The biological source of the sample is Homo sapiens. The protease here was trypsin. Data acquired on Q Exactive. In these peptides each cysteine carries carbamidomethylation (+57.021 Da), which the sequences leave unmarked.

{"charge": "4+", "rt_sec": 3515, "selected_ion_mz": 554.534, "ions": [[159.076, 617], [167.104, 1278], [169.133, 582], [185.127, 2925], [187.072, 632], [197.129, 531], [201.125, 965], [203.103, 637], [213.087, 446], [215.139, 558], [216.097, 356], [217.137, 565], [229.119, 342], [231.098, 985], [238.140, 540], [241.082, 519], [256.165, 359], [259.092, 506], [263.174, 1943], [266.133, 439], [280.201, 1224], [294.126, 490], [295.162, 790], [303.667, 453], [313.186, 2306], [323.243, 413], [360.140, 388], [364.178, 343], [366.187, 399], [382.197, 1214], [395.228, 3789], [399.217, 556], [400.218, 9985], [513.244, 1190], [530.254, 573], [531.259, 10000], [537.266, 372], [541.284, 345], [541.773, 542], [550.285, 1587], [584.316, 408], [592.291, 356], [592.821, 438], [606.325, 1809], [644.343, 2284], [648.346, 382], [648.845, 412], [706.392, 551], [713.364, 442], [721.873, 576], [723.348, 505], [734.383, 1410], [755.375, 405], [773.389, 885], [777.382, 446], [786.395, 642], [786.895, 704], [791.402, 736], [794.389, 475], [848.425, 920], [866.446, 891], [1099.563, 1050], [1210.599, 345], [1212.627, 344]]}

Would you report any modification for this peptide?
Yes. What should be reported: a heavy SILAC label on R2, a heavy SILAC label on K9 and a heavy SILAC label on R20.

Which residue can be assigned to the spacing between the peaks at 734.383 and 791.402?
Observed 57.019, residue mass 57.021, matched to glycine (G).

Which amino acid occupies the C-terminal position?
It is arginine (R).

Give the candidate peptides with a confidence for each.
IR(+10.01)DPNQGGK(+8.01)DITEEIMSGAR(+10.01)
Probability: 99%

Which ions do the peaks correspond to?
185.127 (y1) | 197.129 (internal IT-H2O) | 201.125 (internal DI-CO) | 203.103 (internal TE-CO) | 213.087 (internal DP) | 215.139 (internal IT) | 216.097 (internal SGA) | 229.119 (internal DI) | 231.098 (internal TE) | 241.082 (internal EE-H2O) | 256.165 (y2) | 259.092 (internal EE) | 263.174 (b2-NH3) | 266.133 (y5++) | 280.201 (b2) | 303.667 (b5++) | 313.186 (y3) | 360.140 (internal TEE) | 366.187 (internal GGK(+8.01)D) | 395.228 (b3) | 400.218 (y4) | 513.244 (y5-H2O) | 531.259 (y5) | 537.266 (y15+++) | 541.284 (b10-H2O++) | 541.773 (b10-NH3++) | 550.285 (b10++) | 606.325 (b5) | 644.343 (y6) | 648.346 (b12-H2O++) | 648.845 (b12-H2O++ iso1) | 706.392 (a6) | 713.364 (b13-NH3++) | 721.873 (b13++) | 734.383 (b6) | 755.375 (y7-H2O) | 773.389 (y7) | 777.382 (b14-H2O++) | 786.395 (b14++) | 786.895 (b14++ iso1) | 791.402 (b7) | 848.425 (b8) | 1099.563 (b10)

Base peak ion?
m/z 531.259 is identified as y5, representing the last 5 residues (MSGAR), charge 1+.

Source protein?
Eukaryotic translation initiation factor 4 gamma 1 (EIF4G1, Q04637), residues 182 to 201.